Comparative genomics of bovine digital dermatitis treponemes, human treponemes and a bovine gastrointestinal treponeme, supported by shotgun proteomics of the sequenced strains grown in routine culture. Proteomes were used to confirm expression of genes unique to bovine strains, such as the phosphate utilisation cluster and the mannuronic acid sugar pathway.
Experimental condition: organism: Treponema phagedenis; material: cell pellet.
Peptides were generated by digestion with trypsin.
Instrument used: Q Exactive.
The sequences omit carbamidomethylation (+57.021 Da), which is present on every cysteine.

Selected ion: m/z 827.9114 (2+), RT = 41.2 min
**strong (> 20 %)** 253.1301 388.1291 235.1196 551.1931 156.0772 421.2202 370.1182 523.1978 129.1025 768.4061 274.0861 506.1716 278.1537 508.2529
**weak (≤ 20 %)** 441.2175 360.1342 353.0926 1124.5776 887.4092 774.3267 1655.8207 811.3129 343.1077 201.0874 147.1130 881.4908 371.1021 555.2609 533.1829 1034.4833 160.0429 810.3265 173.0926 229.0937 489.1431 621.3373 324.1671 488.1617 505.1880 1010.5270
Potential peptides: {"AESDKNEIFLSPAPH": "near certain"}
Chemical formula: C73H111N19O25
Monoisotopic mass: 1653.7999 Da
Mass error: +5.1 ppm
Backbone bonds with an ion: 11 of 14
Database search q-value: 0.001
Protein match: Ion-translocating oxidoreductase complex subunit D (rnfD, A0A0B7GUH1)
Position in protein: 2-16
Cleavage: one end was not made by the enzyme
Annotated peaks:
y2	253.1301
y2-H2O	235.1196
y1	156.0772
y4	421.2202
y7	768.4061
y5	508.2529
y10	1124.5776
b8	887.4092
b7	774.3267
b2	201.0874
y8	881.4908
b9	1034.4833
a2	173.0926
y6	621.3373
y3	324.1671
y9	1010.5270